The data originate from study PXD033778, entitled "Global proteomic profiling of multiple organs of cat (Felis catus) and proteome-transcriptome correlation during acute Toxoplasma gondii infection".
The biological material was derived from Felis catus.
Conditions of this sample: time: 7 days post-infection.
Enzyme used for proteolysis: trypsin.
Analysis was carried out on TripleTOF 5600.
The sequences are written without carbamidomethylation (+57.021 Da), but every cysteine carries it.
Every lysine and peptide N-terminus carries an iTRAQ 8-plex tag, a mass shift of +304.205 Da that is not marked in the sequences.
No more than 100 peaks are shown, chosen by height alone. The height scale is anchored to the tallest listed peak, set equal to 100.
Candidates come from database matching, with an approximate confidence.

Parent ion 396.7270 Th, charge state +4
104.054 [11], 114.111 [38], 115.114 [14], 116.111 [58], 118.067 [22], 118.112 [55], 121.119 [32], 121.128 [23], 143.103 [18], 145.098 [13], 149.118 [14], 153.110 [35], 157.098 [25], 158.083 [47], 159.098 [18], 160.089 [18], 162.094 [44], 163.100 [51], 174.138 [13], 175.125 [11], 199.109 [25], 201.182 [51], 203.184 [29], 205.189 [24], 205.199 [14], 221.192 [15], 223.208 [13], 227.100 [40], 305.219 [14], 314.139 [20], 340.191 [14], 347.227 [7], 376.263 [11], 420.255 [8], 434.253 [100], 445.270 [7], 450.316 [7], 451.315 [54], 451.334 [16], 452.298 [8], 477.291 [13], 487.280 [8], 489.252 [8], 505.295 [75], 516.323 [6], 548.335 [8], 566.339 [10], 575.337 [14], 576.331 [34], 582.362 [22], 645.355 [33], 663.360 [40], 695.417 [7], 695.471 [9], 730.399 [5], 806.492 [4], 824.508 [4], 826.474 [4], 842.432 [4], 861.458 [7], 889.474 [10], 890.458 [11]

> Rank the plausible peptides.
EAASPELMK
Estimated confidence: confident

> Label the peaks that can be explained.
451.315: y1+, 582.362: y2+, 434.253: b1+, 505.295: b2+, 576.331: b3+, 663.360: b4+, 889.474: b6+, 806.492: y4-H2O+, 487.280: b2-H2O+, 645.355: b4-H2O+, 477.291: a2+, 548.335: a3+, 861.458: a6+, 104.054: imm. M, 114.111: tag reporter, 115.114: tag reporter, 116.111: tag reporter, 118.112: tag reporter, 121.119: tag reporter